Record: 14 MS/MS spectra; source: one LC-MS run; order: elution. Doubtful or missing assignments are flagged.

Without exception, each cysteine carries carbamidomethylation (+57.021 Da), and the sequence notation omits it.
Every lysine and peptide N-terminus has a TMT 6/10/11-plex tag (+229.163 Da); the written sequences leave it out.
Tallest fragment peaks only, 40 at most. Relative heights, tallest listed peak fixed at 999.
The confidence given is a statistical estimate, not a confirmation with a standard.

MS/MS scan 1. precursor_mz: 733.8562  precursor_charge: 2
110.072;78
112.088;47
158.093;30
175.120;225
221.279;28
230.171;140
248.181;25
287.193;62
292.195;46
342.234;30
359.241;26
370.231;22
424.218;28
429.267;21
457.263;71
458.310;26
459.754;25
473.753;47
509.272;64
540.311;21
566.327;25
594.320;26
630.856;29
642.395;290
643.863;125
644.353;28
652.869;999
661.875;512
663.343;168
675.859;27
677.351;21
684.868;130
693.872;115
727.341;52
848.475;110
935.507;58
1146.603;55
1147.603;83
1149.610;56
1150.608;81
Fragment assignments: 175.120 is y1 | 359.241 is y3 | 458.310 is y4 | 642.395 is y6 | 287.193 is b1 | 158.093 is y1-NH3 | 848.475 is y8-H3PO4 | 935.507 is y9-H3PO4 | 370.231 is b2-CH4SO | 457.263 is b3-CH4SO | 594.320 is b4-CH4SO | 727.341 is b5-H3PO4 | 684.868 is p-H3PO4++ | 110.072 is Imm-H | 112.088 is Imm-R-NH3 | 230.171 is intact tag
Peptide candidates: {"GM[Oxidation]SHS[Phospho]PSVALR": "secure, 98%"}
PTMs: oxidation on M2 and phosphorylation on S5
Backbone bonds with an ion: 5 of 10
From protein: Prospero homeobox protein 1 (Prox1, P48437)
Residues: 175-185

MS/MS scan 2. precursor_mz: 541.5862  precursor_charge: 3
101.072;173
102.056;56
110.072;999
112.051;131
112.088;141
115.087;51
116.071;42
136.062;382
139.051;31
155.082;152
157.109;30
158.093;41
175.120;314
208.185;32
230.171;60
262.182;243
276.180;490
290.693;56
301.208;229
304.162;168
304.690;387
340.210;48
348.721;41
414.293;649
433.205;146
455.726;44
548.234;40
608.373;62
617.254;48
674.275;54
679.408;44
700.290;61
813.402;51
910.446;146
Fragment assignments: 175.120 is y1 | 304.162 is y2 | 433.205 is y3 | 548.234 is y4 | 301.208 is b1 | 414.293 is b2 | 276.180 is b3++ | 608.373 is b4 | 304.690 is b4++ | 679.408 is b5 | 340.210 is b5++ | 157.109 is y1-H2O | 158.093 is y1-NH3 | 617.254 is y5-H3PO4 | 101.072 is Imm-Q | 102.056 is Imm-E | 110.072 is Imm-H | 112.088 is Imm-R-NH3 | 230.171 is intact tag
Peptide candidates: {"ALHGAQTS[Phospho]DEER": "probable, 85%", "ALHGAQT[Phospho]SDEER": "outside chance, 10%"}
PTMs: phosphorylation on S8
Backbone bonds with an ion: 9 of 11
From protein: SRA stem-loop-interacting RNA-binding protein, mitochondrial (Slirp, Q9D8T7)
Residues: 98-109

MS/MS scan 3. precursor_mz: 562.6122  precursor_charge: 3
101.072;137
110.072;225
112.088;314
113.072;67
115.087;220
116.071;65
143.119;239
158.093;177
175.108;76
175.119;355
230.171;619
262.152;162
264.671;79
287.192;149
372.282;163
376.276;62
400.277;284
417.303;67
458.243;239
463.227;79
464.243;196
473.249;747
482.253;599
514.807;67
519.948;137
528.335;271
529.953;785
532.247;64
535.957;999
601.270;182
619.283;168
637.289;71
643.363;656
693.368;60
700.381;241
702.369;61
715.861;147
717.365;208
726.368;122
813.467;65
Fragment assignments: 175.119 is y1 | 262.152 is y2 | 463.227 is y4 | 287.192 is b1 | 400.277 is b2 | 528.335 is b3 | 643.363 is b4 | 700.381 is b5 | 813.467 is b6 | 158.093 is y1-NH3 | 532.247 is y5-H3PO4 | 619.283 is y6-H3PO4 | 473.249 is y9-H3PO4++ | 372.282 is a2 | 529.953 is p-H3PO4+++ | 101.072 is Imm-Q | 112.088 is Imm-R-NH3 | 230.171 is intact tag
Peptide candidates: {"GLQDGLRSS[Phospho]SNSR": "favoured, 70%", "GLQDGLRS[Phospho]SSNSR": "outside chance, 20%", "GLQDGLRSSS[Phospho]NSR": "outside chance, 5%"}
From protein: Guanine nucleotide-binding protein-like 1 (Gnl1, P36916)
Residues: 25-37

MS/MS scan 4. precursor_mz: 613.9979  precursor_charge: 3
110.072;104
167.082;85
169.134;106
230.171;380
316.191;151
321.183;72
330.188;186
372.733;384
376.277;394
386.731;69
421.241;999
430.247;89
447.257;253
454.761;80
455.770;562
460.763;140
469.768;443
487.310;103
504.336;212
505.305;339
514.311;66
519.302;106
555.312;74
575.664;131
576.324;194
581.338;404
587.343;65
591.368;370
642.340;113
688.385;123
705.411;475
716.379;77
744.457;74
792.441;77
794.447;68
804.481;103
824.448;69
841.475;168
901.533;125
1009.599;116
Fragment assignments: 376.277 is y1 | 504.336 is y2 | 591.368 is y3 | 705.411 is y4 | 804.481 is y5 | 901.533 is y6 | 330.188 is b4++ | 386.731 is b5++ | 688.385 is y4-NH3 | 555.312 is b3-NH3 | 642.340 is b4-NH3 | 321.183 is b4-H2O++ | 841.475 is b6-H3PO4 | 421.241 is b6-H3PO4++ | 469.768 is b7-H3PO4++ | 519.302 is b8-H3PO4++ | 576.324 is b9-H3PO4++ | 581.338 is p-H3PO4+++ | 230.171 is intact tag
Peptide candidates: {"REGSLS[Phospho]PVNSQK": "secure, 99%"}
PTMs: phosphorylation on S6
Backbone bonds with an ion: 8 of 11
From protein: E3 ubiquitin-protein ligase HECW1 (Hecw1, Q8K4P8)
Residues: 932-943

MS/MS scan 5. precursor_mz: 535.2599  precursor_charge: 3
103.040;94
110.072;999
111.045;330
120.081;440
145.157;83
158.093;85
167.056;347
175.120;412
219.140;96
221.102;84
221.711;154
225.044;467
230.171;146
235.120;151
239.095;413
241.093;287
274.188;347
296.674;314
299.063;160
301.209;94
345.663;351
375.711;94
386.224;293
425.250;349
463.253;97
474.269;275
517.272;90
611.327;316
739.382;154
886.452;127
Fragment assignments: 175.120 is y1 | 274.188 is y2 | 474.269 is y4 | 611.327 is y5 | 739.382 is y6 | 886.452 is y7 | 158.093 is y1-NH3 | 386.224 is b2-H3PO4 | 235.120 is internal PH | 110.072 is Imm-H | 120.081 is Imm-F | 230.171 is intact tag
Peptide candidates: {"SS[Phospho]PHFQHAEVR": "uncertain, 55%", "S[Phospho]SPHFQHAEVR": "uncertain, 45%"}
From protein: Angiomotin-like protein 2 (Amotl2, Q8K371)
Residues: 235-245

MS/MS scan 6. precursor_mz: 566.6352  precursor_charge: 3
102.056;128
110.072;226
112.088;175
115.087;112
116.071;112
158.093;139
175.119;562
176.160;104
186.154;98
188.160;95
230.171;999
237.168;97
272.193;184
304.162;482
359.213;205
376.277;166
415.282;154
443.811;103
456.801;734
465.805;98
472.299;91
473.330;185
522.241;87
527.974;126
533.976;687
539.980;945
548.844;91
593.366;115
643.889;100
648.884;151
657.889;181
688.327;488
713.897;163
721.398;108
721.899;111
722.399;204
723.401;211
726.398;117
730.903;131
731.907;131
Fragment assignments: 175.119 is y1 | 304.162 is y2 | 688.327 is y6 | 359.213 is b1 | 472.299 is b2 | 415.282 is b3++ | 158.093 is y1-NH3 | 456.801 is b4-H3PO4++ | 548.844 is b6-H3PO4++ | 648.884 is b8-H3PO4++ | 533.976 is p-H3PO4+++ | 102.056 is Imm-E | 112.088 is Imm-R-NH3 | 230.171 is intact tag
Peptide candidates: {"ELKT[Phospho]PSAEER": "secure, 99%"}
PTMs: phosphorylation on T4
Backbone bonds with an ion: 6 of 9
From protein: DDB1- and CUL4-associated factor 6 (Dcaf6, Q9DC22)
Residues: 289-298

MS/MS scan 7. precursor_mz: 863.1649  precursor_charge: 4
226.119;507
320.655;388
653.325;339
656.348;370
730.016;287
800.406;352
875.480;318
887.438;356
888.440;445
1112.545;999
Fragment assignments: 656.348 is y5 | 800.406 is y7 | 887.438 is y8 | 1112.545 is y10 | 320.655 is b3++ | 226.119 is internal PQ
Peptide candidates: {"SRS[Phospho]PSQQRLSPQGQQPVS[Phospho]PQSGSPQQQR": "outside chance, 15%", "SRSPSQQRLS[Phospho]PQGQQPVS[Phospho]PQSGSPQQQR": "outside chance, 15%", "SRS[Phospho]PSQQRLS[Phospho]PQGQQPVSPQSGSPQQQR": "outside chance, 10%", "S[Phospho]RSPSQQRLSPQGQQPVS[Phospho]PQSGSPQQQR": "outside chance, 5%"}

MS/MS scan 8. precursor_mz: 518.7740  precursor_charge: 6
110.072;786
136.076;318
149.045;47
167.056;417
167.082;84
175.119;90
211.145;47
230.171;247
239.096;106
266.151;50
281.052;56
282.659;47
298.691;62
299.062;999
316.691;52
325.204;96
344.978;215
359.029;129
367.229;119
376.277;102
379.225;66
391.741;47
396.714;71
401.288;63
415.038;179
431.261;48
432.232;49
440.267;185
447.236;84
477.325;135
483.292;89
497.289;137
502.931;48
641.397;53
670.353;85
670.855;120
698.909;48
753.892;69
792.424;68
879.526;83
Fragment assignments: 376.277 is y1 | 477.325 is y2 | 391.741 is y5++ | 879.526 is y6 | 440.267 is y6++ | 379.225 is b4++ | 497.289 is b6++ | 298.691 is y3-H2O++ | 431.261 is y6-H2O++ | 670.353 is b9-H3PO4++ | 266.151 is internal PPA | 110.072 is Imm-H | 136.076 is Imm-Y | 230.171 is intact tag | 670.855 is b9-H3PO4++ 13C
Peptide candidates: {"IREEVHYS[Phospho]NPSLPLM[Oxidation]HPPAHTK": "favoured, 65%", "IREEVHY[Phospho]SNPSLPLM[Oxidation]HPPAHTK": "outside chance, 20%"}

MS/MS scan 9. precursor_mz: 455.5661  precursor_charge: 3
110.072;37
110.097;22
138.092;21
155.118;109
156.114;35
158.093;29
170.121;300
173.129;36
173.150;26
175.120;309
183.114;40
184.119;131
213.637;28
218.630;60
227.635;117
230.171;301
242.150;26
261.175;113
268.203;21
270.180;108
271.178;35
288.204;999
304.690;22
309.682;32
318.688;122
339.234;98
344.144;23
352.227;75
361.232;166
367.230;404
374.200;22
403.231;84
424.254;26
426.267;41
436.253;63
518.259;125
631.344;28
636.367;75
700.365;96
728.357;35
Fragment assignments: 175.120 is y1 | 288.204 is y2 | 403.231 is y3 | 518.259 is y4 | 631.344 is y5 | 367.230 is b1 | 184.119 is b1++ | 227.635 is b2++ | 158.093 is y1-NH3 | 271.178 is y2-NH3 | 700.365 is y6-H3PO4 | 436.253 is b2-H2O | 218.630 is b2-H2O++ | 636.367 is b4-H3PO4 | 318.688 is b4-H3PO4++ | 339.234 is a1 | 426.267 is a2 | 344.144 is internal LDD | 110.072 is Imm-H | 230.171 is intact tag
Peptide candidates: {"HSLS[Phospho]LDDIR": "probable, 85%", "HS[Phospho]LSLDDIR": "outside chance, 15%"}
PTMs: phosphorylation on S4
Backbone bonds with an ion: 7 of 8
From protein: FERM domain-containing protein 6 (Frmd6, Q8C0V9)
Residues: 541-549

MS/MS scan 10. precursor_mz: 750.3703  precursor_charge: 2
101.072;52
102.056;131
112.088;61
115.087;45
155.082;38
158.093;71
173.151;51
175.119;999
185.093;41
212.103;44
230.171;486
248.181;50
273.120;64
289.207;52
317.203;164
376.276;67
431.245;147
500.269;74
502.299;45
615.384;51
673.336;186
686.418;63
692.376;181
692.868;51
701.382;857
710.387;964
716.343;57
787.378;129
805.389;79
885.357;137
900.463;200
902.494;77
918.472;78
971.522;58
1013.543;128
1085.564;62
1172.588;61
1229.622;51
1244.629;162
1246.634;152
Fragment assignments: 175.119 is y1 | 502.299 is y4 | 615.384 is y5 | 686.418 is y6 | 902.494 is y8 | 317.203 is b1 | 431.245 is b2 | 885.357 is b6 | 158.093 is y1-NH3 | 273.120 is y2-NH3 | 971.522 is y9-H3PO4 | 1085.564 is y10-H3PO4 | 500.269 is b3-H3PO4 | 716.343 is b5-H3PO4 | 787.378 is b6-H3PO4 | 900.463 is b7-H3PO4 | 1013.543 is b8-H3PO4 | 289.207 is a1 | 701.382 is p-H3PO4++ | 102.056 is Imm-E | 112.088 is Imm-R-NH3 | 230.171 is intact tag
Peptide candidates: {"SNS[Phospho]SEALLVDR": "secure, 98%"}
PTMs: phosphorylation on S3
Backbone bonds with an ion: 7 of 10
From protein: Coiled-coil domain-containing protein 120 (Ccdc120, A2AEV7)
Residues: 355-365

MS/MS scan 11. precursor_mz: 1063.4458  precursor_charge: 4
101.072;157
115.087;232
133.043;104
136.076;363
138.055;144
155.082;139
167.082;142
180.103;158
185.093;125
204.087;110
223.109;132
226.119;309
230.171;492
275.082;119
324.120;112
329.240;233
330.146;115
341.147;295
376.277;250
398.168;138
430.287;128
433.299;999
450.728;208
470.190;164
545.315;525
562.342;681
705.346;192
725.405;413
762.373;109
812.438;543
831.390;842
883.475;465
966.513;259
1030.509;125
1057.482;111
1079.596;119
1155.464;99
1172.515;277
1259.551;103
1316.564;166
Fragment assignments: 376.277 is y1 | 433.299 is y2 | 562.342 is y3 | 725.405 is y4 | 812.438 is y5 | 883.475 is y6 | 1030.509 is y7 | 329.240 is b1 | 430.287 is b2 | 545.315 is b3 | 705.346 is b4 | 762.373 is b5 | 1155.464 is b8 | 966.513 is y7-CH4SO | 1079.596 is y8-CH4SO | 831.390 is b6-H3PO4 | 1057.482 is b8-H3PO4 | 1172.515 is b9-H3PO4 | 1259.551 is b10-H3PO4 | 1316.564 is b11-H3PO4 | 155.082 is internal GP | 167.082 is internal PS-H2O | 185.093 is internal PS | 226.119 is internal PQ | 275.082 is internal CN | 341.147 is internal PQD | 398.168 is internal GPQD | 470.190 is internal PQDE | 101.072 is Imm-Q | 133.043 is Imm-C(cam) | 136.076 is Imm-Y | 230.171 is intact tag
Peptide candidates: {"VTDCGS[Phospho]PEDSGPQDEPSYCNSEDSGQLM[Oxidation]ASYEGK": "secure, 99%"}
PTMs: phosphorylation on S6 and oxidation on M28
Backbone bonds with an ion: 13 of 33
From protein: Non-lysosomal glucosylceramidase (Gba2, Q69ZF3)
Residues: 33-66

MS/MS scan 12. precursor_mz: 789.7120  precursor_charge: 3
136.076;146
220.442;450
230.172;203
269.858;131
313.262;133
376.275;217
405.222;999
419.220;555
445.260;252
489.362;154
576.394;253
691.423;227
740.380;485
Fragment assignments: 376.275 is y1 | 489.362 is y2 | 576.394 is y3 | 691.423 is y4 | 445.260 is b2 | 740.380 is b5-H3PO4 | 136.076 is Imm-Y | 230.172 is intact tag
Peptide candidates: {"NTPES[Phospho]PPYSSGSYDSIK": "probable, 85%"}
PTMs: phosphorylation on S5
Backbone bonds with an ion: 5 of 16
From protein: Nucleolar protein 4-like (Nol4l, Q6DIB4)
Residues: 185-201

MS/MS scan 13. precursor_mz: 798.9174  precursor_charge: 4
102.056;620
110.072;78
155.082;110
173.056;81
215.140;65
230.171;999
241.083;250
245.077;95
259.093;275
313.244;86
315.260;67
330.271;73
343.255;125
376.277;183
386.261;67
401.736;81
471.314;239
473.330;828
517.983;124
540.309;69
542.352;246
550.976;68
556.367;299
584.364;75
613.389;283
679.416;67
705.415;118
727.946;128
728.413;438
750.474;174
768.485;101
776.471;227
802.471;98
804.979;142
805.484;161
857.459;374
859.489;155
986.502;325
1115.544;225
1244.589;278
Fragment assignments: 376.277 is y1 | 473.330 is y2 | 343.255 is b1 | 471.314 is b2 | 542.352 is b3 | 613.389 is b4 | 728.413 is b5 | 857.459 is b6 | 986.502 is b7 | 1115.544 is b8 | 1244.589 is b9 | 556.367 is y3-H3PO4 | 750.474 is y5-H3PO4 | 679.416 is y8-H3PO4++ | 727.946 is y9-H3PO4++ | 776.471 is y10-H3PO4++ | 804.979 is y11-H3PO4++ | 315.260 is a1 | 155.082 is internal GP | 241.083 is internal EE-H2O | 245.077 is internal DE | 259.093 is internal EE | 705.415 is internal PSYK | 802.471 is internal PPSYK | 102.056 is Imm-E | 230.171 is intact tag | 805.484 is y11-H3PO4++ 13C
Peptide candidates: {"LQAADEEEELEGPPSYKPPT[Phospho]PK": "probable, 90%", "LQAADEEEELEGPPS[Phospho]YKPPTPK": "outside chance, 10%"}
PTMs: phosphorylation on T20
Backbone bonds with an ion: 11 of 21
From protein: Nectin-2 (Nectin2, P32507)
Residues: 382-403

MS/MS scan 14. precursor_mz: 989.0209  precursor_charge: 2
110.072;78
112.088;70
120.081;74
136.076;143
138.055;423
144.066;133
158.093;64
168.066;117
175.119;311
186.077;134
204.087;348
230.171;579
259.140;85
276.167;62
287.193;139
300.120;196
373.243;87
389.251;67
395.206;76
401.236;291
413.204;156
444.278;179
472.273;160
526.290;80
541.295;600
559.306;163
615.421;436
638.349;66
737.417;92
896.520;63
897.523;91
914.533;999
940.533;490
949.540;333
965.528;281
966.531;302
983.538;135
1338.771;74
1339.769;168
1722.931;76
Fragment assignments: 175.119 is y1 | 276.167 is y2 | 389.251 is y3 | 615.421 is y5 | 914.533 is y8 | 1338.771 is y12 | 287.193 is b1 | 401.236 is b2 | 472.273 is b3 | 158.093 is y1-NH3 | 259.140 is y2-NH3 | 896.520 is y8-H2O | 541.295 is b4-H3PO4 | 638.349 is b5-H3PO4 | 737.417 is b6-H3PO4 | 965.528 is b8-H3PO4 | 373.243 is a2 | 444.278 is a3 | 300.120 is internal DPS | 413.204 is internal LDPS | 526.290 is internal PSDLI | 112.088 is Imm-R-NH3 | 230.171 is intact tag | 966.531 is b8-H3PO4 13C
Peptide candidates: {"GNAS[Phospho]PVLDPSDLILTR": "secure, 99%"}
PTMs: phosphorylation on S4
Backbone bonds with an ion: 9 of 15
From protein: GPN-loop GTPase 1 (Gpn1, Q8VCE2)
Residues: 311-326

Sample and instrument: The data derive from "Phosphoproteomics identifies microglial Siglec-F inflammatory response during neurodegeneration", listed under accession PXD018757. Taxonomy: Mus musculus. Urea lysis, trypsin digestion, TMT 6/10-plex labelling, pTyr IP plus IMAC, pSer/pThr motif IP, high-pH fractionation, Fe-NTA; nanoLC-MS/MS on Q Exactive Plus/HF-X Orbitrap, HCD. Proteolysis: trypsin. The fragmentation method was HCD.